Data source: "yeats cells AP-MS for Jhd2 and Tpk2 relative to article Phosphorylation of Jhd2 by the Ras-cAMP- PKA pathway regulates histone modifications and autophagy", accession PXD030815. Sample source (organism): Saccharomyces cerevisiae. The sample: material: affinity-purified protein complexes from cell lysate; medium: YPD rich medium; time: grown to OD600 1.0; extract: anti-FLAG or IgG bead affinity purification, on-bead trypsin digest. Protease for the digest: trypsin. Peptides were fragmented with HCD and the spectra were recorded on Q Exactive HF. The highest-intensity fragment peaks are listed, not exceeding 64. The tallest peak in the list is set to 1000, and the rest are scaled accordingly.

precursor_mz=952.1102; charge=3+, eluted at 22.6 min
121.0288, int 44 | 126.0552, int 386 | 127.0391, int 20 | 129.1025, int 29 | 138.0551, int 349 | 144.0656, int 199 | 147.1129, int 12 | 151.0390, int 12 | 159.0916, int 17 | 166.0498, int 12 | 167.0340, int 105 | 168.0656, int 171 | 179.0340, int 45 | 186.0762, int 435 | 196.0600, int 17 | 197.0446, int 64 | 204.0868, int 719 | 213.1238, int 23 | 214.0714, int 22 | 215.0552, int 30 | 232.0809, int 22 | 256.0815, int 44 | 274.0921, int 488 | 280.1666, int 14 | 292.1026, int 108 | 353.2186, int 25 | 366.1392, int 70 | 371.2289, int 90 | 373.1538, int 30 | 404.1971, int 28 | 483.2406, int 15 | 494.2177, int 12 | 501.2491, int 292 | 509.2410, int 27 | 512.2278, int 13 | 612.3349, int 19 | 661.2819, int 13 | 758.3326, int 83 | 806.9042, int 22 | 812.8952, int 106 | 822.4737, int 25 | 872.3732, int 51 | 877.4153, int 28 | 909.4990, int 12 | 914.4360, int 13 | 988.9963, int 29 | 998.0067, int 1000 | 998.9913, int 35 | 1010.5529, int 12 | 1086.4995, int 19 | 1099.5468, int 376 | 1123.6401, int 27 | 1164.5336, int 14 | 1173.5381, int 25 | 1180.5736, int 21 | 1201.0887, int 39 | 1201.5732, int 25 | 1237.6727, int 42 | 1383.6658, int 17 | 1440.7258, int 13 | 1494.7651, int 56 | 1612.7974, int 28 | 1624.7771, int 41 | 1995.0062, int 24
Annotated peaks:
| m/z | ion |
|---|---|
| 147.1129 | y1 +K |
| 404.1971 | y3 +PC(cam) |
| 501.2491 | y4 +P |
| 661.2819 | y5 +C(cam) |
| 758.3326 | y6 +P |
| 872.3732 | y7 +N |
| 1086.4995 | y9 +TI |
| 1173.5381 | y10 +S |
| 1383.6658 | y12 +PI |
| 1624.7771 | y15 +PSG |
| 812.8952 | y15 2+ |
| 877.4153 | y16 2+ +E |
| 371.2289 | b3 +KLE |
| 612.3349 | b6 +PSG |
| 822.4737 | b8 +PI |
| 909.4990 | b9 +S |
| 1010.5529 | b10 +T |
| 1123.6401 | b11 +I |
| 1237.6727 | b12 +N |
| 1494.7651 | b14 +PC(cam) |
| 129.1025 | y1-H2O |
| 483.2406 | y4-H2O |
| 353.2186 | b3-H2O |
| 138.0551 | HexNAc fragment oxonium |
| 144.0656 | HexNAc fragment oxonium |
| 168.0656 | HexNAc-2H2O oxonium |
| 186.0762 | HexNAc-H2O oxonium |
| 204.0868 | HexNAc oxonium |
| 274.0921 | NeuAc-H2O oxonium |
| 292.1026 | NeuAc oxonium |
| 366.1392 | HexHexNAc oxonium |
| 998.0067 | Y0 2+ |
| 1099.5468 | Y1 2+ |
| 1995.0062 | Y0 |
Top hit: KLEPSGPISTINPC(cam)PPC(cam)K with O-linked sugar of composition HexNAc2Hex1NeuAc1 (+859.307 Da) (unlocalised)
P(correct): 0.90
Could also be: none
Observed mass: 2853.309 Da